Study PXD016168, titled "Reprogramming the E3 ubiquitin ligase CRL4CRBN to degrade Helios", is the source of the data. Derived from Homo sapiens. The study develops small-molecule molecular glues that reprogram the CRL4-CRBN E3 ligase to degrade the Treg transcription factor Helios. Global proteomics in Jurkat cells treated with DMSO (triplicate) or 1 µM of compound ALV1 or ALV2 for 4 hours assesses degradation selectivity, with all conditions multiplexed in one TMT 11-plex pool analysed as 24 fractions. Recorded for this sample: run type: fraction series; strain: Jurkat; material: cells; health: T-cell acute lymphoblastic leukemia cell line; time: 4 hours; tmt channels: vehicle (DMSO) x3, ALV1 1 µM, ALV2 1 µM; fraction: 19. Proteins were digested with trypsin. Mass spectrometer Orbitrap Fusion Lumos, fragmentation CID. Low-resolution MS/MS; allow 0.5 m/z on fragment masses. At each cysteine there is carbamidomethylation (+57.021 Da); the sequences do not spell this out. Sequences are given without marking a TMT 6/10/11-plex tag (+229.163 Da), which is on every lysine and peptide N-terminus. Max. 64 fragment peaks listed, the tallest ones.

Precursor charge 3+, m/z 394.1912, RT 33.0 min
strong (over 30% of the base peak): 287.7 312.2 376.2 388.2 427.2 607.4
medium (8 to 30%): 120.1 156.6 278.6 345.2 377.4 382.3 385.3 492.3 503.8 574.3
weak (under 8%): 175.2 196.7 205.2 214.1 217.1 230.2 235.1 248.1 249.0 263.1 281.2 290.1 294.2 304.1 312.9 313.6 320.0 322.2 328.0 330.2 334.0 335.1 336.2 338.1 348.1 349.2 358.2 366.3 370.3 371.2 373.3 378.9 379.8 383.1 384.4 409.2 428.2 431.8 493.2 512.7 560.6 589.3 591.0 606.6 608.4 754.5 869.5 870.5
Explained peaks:
y(1) +R 175.2
y(2) +H 312.2
y(2) 2+ 156.6
y(3) +D 427.2
y(3) 2+ 214.1
y(4) +F 574.3
y(4) 2+ 287.7
y(5) 2+ +D 345.2
b(1) +F 377.4
b(2) +N[Deamidated] 492.3
b(3) +D 607.4
b(4) +F 754.5
b(5) +D 869.5
b(6) 2+ +H 503.8
y(4)-H2O 2+ 278.6
p-H2O 3+ 388.2
imm F 120.1
y(3) M+1 428.2
b(2) M+1 493.2
b(3) M+1 608.4
b(5) M+1 870.5
Candidate sequences:
1. FN[Deamidated]DFDHR [98%]
Modified residues: deamidation on N2; Chemical formula: C50[13C]4H74N13[15N]O16; Calculated monoisotopic mass: 1179.5512 Da; Precursor mass error: +0.5 ppm; Explained intensity: 75%; Bonds covered: 6 of 6; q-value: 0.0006; Neutral mass: 1179.552 Da